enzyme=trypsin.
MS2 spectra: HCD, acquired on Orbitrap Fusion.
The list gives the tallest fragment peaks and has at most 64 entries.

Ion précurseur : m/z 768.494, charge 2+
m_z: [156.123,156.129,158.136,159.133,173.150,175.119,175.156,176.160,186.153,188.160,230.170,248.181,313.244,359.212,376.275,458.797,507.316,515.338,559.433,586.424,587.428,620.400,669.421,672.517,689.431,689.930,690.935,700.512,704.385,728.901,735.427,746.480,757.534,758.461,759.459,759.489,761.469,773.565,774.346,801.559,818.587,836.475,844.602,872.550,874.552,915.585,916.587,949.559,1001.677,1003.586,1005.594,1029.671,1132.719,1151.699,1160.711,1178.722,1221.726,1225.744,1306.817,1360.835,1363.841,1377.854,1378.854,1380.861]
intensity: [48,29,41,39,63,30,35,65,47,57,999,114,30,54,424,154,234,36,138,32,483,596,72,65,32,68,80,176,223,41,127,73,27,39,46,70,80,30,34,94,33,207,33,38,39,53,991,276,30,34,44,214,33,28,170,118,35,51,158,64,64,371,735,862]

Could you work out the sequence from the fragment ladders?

Charge 2+ and m/z 768.494 put the neutral mass of the precursor at 1534.973 Da.

y series read C-terminus first; origin at water plus a proton (19.018):
y1 376.275: +357.257 = K(+229.16)
y2 507.316: +131.041 = M
y3 620.400: +113.084 = L/I
y4 735.427: +115.027 = D
y5 836.475: +101.048 = T
y6 949.559: +113.084 = L/I
Delta mass, final y ion to intact peptide (MH+): 586.42 = K(+229.16) with the terminal +229.16

b ions in order from the N-terminus, measured from a proton (1.007):
b1 587.428: +586.421 = K(+229.16) with the terminal +229.16
b2 700.512: +113.084 = L/I
b3 801.559: +101.047 = T
b4 916.587: +115.028 = D
b5 1029.671: +113.084 = L/I
b6 1160.711: +131.040 = M
From the last b ion to the whole peptide (MH+ - H2O): 357.26 = K(+229.16)

Sequence matched: [+229.1629]-K[+229.1629]LTDIMK[+229.1629] (theoretical mass 1534.973 Da). Caveat: nothing in these steps tells L from I.

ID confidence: 99%
Peak identities:
230.17  cleaved tag
359.21  y4-H2O 2+
376.28  y1
458.80  b4 2+
507.32  y2
515.34  b5 2+
559.43  a1
587.43  b1
620.40  y3
672.52  a2
700.51  b2
735.43  y4
759.49  prec-H2O 2+
773.57  a3
801.56  b3
836.48  y5
916.59  b4
949.56  y6
1001.68  a5
1029.67  b5
1132.72  a6
1160.71  b6